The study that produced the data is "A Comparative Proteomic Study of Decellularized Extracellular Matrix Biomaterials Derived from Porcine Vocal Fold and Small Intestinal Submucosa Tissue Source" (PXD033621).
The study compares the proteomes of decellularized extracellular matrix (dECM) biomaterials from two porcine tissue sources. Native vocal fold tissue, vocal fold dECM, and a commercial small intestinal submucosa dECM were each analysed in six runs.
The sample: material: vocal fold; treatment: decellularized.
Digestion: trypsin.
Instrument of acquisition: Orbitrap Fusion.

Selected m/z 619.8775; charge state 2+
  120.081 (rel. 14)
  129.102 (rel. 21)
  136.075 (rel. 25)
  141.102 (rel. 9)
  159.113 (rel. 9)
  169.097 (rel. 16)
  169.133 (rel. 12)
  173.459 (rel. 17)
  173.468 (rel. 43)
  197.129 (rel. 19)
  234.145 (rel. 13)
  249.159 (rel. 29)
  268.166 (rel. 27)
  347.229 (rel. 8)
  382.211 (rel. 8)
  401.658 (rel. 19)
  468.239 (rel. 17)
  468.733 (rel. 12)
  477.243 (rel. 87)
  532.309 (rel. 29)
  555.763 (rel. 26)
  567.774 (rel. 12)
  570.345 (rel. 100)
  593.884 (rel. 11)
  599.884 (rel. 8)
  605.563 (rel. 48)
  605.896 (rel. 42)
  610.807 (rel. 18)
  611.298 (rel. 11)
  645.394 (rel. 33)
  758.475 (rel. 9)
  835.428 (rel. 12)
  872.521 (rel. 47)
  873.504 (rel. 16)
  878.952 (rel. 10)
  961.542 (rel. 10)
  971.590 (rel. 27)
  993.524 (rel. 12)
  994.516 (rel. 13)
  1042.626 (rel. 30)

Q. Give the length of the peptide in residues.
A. It has 12 residues.

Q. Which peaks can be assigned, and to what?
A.
129.102	y1-H2O
169.133	a2
197.129	b2
234.145	y2
268.166	b3
347.229	y3
382.211	int PAVN
532.309	y5
570.345	y11++
645.394	y6
758.475	y7
872.521	y8
971.590	y9
1042.626	y10

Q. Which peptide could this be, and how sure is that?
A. VPAVNILGQLSK
Confidence: confident

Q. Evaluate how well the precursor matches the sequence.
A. The theoretical m/z is 619.8770, which gives an error of +0.8 ppm.